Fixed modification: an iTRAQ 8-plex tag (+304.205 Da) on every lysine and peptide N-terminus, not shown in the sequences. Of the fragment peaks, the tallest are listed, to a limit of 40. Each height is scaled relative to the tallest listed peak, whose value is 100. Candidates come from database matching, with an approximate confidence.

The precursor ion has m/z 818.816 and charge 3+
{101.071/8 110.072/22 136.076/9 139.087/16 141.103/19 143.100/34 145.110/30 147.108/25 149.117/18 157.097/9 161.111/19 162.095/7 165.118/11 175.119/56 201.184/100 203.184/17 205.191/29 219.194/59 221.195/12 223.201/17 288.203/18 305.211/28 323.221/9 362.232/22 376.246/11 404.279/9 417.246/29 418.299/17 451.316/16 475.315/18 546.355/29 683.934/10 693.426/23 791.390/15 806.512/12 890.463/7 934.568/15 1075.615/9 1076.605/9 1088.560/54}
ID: GLAFLQKPTVTTGDLER (probable)
PTMs: only the fixed ones
Matched intensity: 37%
Bond coverage: 11 of 16
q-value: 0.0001
Protein: Microtubule-associated protein 1Sb (A0A3Q1EAQ3)
Position in protein: 484-500
Protein's organism: Acanthochromis polyacanthus
Neutral mass: 2453.426 Da
Order not shown by the fragments: P8-T9, T11-D14, L15-E16
Labelled peaks: [(101.071, "imm Q"), (175.119, "y1"), (305.211, "whole tag"), (362.232, "b1"), (417.246, "y3"), (475.315, "b2"), (546.355, "b3"), (683.934, "b7²⁺"), (693.426, "b4"), (791.390, "y7"), (806.512, "b5"), (890.463, "y8"), (934.568, "b6"), (1088.560, "y10")]

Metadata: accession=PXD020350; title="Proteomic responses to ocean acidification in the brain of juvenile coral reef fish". The sample comes from Acanthochromis polyacanthus. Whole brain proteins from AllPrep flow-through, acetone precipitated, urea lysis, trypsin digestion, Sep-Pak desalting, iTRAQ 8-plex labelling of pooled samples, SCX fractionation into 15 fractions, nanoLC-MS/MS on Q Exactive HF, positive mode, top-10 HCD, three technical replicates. Proteins were cut into peptides with trypsin. Note that the instrument was Q Exactive HF.